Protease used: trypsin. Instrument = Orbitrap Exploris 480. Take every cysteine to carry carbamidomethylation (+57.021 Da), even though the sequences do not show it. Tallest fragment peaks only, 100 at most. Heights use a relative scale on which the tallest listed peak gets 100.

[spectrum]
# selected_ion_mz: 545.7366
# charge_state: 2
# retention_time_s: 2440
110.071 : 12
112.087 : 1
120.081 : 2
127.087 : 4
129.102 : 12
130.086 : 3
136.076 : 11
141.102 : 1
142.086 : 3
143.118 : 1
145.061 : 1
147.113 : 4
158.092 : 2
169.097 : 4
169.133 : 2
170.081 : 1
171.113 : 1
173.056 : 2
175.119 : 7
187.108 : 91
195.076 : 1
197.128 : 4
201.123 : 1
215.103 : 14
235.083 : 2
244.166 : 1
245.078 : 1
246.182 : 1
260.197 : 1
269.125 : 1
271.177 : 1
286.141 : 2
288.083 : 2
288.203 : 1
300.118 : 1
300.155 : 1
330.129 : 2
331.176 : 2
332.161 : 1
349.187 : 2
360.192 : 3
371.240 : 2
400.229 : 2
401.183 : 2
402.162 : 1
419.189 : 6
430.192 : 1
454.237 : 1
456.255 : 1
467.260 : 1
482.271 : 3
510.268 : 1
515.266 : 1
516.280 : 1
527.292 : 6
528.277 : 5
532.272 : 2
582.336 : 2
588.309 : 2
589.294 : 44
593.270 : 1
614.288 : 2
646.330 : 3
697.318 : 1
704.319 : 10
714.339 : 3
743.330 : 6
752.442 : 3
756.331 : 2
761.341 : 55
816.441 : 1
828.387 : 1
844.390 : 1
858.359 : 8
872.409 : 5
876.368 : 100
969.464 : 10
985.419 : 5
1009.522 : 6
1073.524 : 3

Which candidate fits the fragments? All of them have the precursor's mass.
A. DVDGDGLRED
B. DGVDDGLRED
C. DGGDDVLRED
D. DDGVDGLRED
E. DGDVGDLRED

A (DVDGDGLRED).

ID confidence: firm, 99%
Matched peaks:
112.09 → imm R-NH3
143.12 → internal GL-CO
145.06 → internal DG-CO
171.11 → internal GL
173.06 → internal DG
187.11 → a2
215.10 → b2
245.08 → y2-H2O
286.14 → internal DGL
288.08 → internal DGD
330.13 → b3
402.16 → y3-NH3
419.19 → y3
456.26 → internal GLRE
532.27 → y4
589.29 → y5
704.32 → y6
743.33 → y7-H2O
761.34 → y7
828.39 → b8
858.36 → y8-H2O
876.37 → y8